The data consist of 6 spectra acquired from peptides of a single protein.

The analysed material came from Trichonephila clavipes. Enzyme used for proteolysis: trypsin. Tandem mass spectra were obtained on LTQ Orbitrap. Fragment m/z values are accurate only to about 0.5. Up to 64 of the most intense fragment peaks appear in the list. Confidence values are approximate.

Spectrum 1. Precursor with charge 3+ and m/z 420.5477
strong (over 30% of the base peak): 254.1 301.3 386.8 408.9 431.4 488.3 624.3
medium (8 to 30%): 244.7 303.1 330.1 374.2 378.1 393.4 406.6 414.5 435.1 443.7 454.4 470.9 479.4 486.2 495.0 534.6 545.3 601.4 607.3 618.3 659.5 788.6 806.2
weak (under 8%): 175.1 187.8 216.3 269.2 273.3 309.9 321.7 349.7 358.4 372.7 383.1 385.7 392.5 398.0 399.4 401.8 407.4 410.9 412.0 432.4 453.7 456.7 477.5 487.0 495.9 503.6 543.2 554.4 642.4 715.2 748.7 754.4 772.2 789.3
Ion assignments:
175.1: y1 +R
303.1: y2 +Q
374.2: y3 +A
431.4: y4 +G
488.3: y5 +G
244.7: y5^2
545.3: y6 +G
273.3: y6^2
659.5: y7 +N
330.1: y7^2
254.1: b2 +RP
454.4: b4 +TV
601.4: b5 +M[Oxidation]
301.3: b5^2
358.4: b6^2 +N
386.8: b7^2 +G
443.7: b9^2 +GG
479.4: b10^2 +A
432.4: y4 M+1
Top candidate: RPTVM[Oxidation]NGGGAQR
Conf.: secure, 99%

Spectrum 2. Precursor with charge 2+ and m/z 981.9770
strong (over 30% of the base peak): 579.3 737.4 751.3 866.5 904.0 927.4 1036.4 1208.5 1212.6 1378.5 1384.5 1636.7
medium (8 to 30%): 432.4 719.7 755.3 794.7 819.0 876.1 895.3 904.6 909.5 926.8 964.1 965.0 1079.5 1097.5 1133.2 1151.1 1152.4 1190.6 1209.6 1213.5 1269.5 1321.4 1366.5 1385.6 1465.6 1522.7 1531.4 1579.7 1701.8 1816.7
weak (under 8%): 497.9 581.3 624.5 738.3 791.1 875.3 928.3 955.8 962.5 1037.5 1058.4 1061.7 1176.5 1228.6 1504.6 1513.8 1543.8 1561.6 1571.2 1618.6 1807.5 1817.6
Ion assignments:
432.4: y4
579.3: y5 +F
751.3: y7 +GD
1036.4: y10 +GLD
1208.5: y12 +GD
1378.5: y14 +GL
1465.6: y15 +S
1522.7: y16 +G
1579.7: y17 +G
1636.7: y18 +G
819.0: y18^2
875.3: y19^2 +L
904.0: y20^2 +G
755.3: b10
927.4: b12 +GD
1097.5: b14 +GL
1212.6: b15 +D
1269.5: b16 +G
1384.5: b17 +D
1701.8: b20 +FGL
1816.7: b21 +D
962.5: y9-NH3
1504.6: y16-H2O
1561.6: y17-H2O
1618.6: y18-H2O
737.4: b10-H2O
909.5: b12-H2O
1079.5: b14-H2O
1366.5: b17-H2O
866.5: y8 or y19-H2O^2
928.3: b12 M+1
1037.5: y10 M+1
1209.6: y12 M+1
1213.5: b15 M+1
1385.6: b17 M+1
1817.6: b21 M+1
Top candidate: GVGLGGGSGLGDGLDGDFGLDK
Conf.: secure, 99%

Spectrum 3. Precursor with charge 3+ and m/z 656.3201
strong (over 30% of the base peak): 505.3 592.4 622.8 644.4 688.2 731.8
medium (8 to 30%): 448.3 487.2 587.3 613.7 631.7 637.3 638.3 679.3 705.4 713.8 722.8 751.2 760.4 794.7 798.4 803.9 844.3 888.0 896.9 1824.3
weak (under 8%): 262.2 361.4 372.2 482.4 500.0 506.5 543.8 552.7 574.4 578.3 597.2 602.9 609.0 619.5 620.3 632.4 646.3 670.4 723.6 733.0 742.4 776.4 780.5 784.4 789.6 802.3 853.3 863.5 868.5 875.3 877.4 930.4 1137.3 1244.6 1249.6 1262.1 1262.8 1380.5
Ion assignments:
262.2: y2 +SR
361.4: y3 +V
448.3: y4 +S
505.3: y5 +G
592.4: y6 +S
705.4: y7 +I
776.4: y8 +A
863.5: y9 +S
1380.5: y16
798.4: y19^2 +GAS
877.4: y21^2 +GT
372.2: b5
587.3: b8 +GAS
644.4: b9 +G
802.3: b11 +SA
930.4: b13 +GA
552.7: b15^2 +SS
1262.8: b17 +SA
631.7: b17^2
688.2: b18^2 +I
731.8: b19^2 +S
760.4: b20^2 +G
803.9: b21^2 +S
896.9: b23^2 +VS
487.2: y5-H2O
789.6: y19-H2O^2
868.5: y21-H2O^2
482.4: b7-H2O
784.4: b11-H2O
543.8: b15-H2O^2
1244.6: b17-H2O
622.8: b17-H2O^2
679.3: b18-H2O^2
722.8: b19-H2O^2
888.0: b23-H2O^2
506.5: y5 M+1
Top candidate: AAAGTGASGSAGASSSAISGSVSR
Conf.: secure, 99%

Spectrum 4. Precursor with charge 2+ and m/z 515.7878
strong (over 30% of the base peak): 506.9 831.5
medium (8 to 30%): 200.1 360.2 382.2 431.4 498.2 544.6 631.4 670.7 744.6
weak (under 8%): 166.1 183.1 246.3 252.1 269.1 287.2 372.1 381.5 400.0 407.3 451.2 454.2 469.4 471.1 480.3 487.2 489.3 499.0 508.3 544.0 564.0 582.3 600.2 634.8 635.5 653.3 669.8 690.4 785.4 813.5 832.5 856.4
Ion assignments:
246.3: y2 +AR
360.2: y3 +N
431.4: y4 +A
544.6: y5 +I
631.4: y6 +S
744.6: y7 +L
831.5: y8 +S
200.1: b2 +AQ
287.2: b3 +S
487.2: b5 +LS
600.2: b6 +I
813.5: y8-H2O
407.3: y8-H2O^2
183.1: b2-NH3
269.1: b3-H2O
382.2: b4-H2O
469.4: b5-H2O
582.3: b6-H2O
653.3: b7-H2O
506.9: precursor-H2O^2
832.5: y8 M+1
Top candidate: AQSLSIANAR
Conf.: secure, 99%

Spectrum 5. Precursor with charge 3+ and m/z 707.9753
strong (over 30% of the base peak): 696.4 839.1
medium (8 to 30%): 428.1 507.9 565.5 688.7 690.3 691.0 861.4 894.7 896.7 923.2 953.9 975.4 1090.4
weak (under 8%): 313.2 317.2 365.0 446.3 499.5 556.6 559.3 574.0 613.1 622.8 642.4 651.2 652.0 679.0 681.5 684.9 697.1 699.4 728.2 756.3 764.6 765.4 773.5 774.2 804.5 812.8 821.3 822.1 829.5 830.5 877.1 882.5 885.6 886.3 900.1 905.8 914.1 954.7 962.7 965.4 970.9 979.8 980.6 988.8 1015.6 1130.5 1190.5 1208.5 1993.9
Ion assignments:
317.2: y3 +GLK
559.3: y5 +LE
690.3: y6 +M
804.5: y7 +N
861.4: y8 +G
975.4: y9 +N
1090.4: y10 +D
688.7: y13^2 +GND
896.7: y17^2
953.9: y18^2 +D
1993.9: y19 +S
728.2: b7-H2O
507.9: b10-H2O^2
565.5: b11-H2O^2
428.1: b4-H2O or y4-H2O
839.1: y16^2 or b16^2
894.7: b17-H2O^2 or b17-NH3^2
923.2: b18-H2O^2 or b18-NH3^2
Top candidate: QSDDGKDGNDDNGNMLEGLK
Conf.: probable, 90%

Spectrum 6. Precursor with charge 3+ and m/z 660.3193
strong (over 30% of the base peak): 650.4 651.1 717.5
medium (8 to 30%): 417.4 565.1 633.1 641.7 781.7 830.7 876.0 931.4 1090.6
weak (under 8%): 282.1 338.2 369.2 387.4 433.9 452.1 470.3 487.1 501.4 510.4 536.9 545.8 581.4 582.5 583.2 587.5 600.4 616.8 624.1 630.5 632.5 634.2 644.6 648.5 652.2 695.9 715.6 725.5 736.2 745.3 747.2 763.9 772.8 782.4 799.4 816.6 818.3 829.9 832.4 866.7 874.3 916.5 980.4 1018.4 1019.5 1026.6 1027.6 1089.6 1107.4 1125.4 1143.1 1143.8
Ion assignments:
417.4: y4
587.5: y6 +GI
715.6: y8 +AG
616.8: y14^2
695.9: y16^2 +AS
745.3: y17^2 +V
832.4: y19^2 +SS
876.0: y20^2 +S
633.1: b14^2
725.5: b17^2 +AGG
781.7: b18^2 +I
Top candidate: DISSSVASASSASNAGGIGQGR
Conf.: secure, 99%

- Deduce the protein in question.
  Spider silk-constituting element SpiCE-NMi1 (SpiCE-NMi1, A0A8X6WI55).

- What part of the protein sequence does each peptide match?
  AAAGTGASGSAGASSSAISGSVSR (606-629), QSDDGKDGNDDNGNMLEGLK (645-664), RPTVMNGGGAQR (798-809), DISSSVASASSASNAGGIGQGR (864-885), AQSLSIANAR (906-915), GVGLGGGSGLGDGLDGDFGLDK (1011-1032).

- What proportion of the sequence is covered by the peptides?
  The covered part amounts to 110 of 1261 residues (9%).